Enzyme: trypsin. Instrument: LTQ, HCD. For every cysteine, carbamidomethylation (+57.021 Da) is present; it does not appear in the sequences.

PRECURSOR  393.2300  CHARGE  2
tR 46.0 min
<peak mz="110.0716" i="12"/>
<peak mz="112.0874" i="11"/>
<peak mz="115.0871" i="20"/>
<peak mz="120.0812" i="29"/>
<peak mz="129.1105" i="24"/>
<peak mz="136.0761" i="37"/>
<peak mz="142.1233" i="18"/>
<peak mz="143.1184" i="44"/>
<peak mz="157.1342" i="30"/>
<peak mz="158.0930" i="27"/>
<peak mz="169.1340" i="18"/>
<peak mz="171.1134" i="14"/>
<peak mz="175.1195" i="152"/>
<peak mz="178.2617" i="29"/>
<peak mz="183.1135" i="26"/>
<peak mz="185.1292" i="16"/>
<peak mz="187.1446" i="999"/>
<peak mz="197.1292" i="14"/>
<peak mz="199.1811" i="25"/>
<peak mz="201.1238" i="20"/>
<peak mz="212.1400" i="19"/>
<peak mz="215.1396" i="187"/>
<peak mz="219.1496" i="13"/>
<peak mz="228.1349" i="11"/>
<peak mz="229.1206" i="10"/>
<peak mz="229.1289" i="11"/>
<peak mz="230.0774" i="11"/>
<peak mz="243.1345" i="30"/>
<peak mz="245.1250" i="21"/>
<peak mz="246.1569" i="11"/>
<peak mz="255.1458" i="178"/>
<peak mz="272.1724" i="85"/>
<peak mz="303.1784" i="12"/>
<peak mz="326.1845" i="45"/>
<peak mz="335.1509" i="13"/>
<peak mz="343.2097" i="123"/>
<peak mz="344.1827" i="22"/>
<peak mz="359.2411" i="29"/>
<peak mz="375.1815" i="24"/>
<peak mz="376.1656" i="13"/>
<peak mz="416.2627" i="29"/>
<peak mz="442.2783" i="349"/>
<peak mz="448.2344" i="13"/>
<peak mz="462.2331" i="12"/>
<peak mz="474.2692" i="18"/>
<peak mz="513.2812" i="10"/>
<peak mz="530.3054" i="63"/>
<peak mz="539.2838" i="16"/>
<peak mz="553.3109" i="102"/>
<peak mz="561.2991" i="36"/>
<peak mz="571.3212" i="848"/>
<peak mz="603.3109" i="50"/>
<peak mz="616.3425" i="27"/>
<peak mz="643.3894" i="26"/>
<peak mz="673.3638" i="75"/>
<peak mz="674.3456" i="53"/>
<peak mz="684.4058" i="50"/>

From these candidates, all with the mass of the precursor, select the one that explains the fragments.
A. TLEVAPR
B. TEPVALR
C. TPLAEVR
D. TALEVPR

Selected: A, TLEVAPR. Matched b and y ions stand at 8 for A, 3 for B, 3 for C and 3 for D.

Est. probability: 99%
Annotated peaks: 112.0874 (R-NH3 immonium), 143.1184 (internal-VA-CO), 158.0930 (y1-NH3), 171.1134 (internal-VA), 175.1195 (y1), 187.1446 (a2), 197.1292 (b2-H2O), 201.1238 (internal-EV-CO), 215.1396 (b2), 229.1206 (internal-EV), 243.1345 (internal-LE), 255.1458 (y2-NH3), 272.1724 (y2), 326.1845 (y3-NH3), 343.2097 (y3), 344.1827 (b3), 442.2783 (y4), 553.3109 (y5-H2O), 571.3212 (y5), 684.4058 (y6)